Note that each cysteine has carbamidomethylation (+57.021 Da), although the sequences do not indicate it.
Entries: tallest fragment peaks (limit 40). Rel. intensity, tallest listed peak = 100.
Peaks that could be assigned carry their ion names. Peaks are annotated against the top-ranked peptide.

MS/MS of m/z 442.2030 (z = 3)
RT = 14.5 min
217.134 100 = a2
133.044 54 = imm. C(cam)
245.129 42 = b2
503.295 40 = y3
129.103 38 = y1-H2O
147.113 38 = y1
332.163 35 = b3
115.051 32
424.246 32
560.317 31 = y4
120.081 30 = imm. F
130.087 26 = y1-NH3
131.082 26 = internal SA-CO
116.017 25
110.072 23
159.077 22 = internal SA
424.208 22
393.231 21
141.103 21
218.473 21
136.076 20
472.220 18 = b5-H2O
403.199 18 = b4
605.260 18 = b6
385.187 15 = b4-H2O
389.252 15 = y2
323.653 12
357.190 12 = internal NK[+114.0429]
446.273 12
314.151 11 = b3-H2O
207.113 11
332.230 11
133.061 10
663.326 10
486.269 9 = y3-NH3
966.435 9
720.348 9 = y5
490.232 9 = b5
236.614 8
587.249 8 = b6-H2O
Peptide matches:
1) PFSASDCGNK[+114.0429]K (99%)
Mods: a diglycine remnant of ubiquitin on K10 | Error: -0.4 ppm | Share of listed intensity explained: 68% | Protein: Ferric-chelate reductase 1 (FRRS1, Q6ZNA5) | Protein's organism: Homo sapiens | Measured neutral mass: 1323.587 Da

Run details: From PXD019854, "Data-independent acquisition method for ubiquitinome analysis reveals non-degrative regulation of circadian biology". Material from Homo sapiens was analysed. The digestion used trypsin. The measurements used Q Exactive as the mass spectrometer and HCD for fragmentation.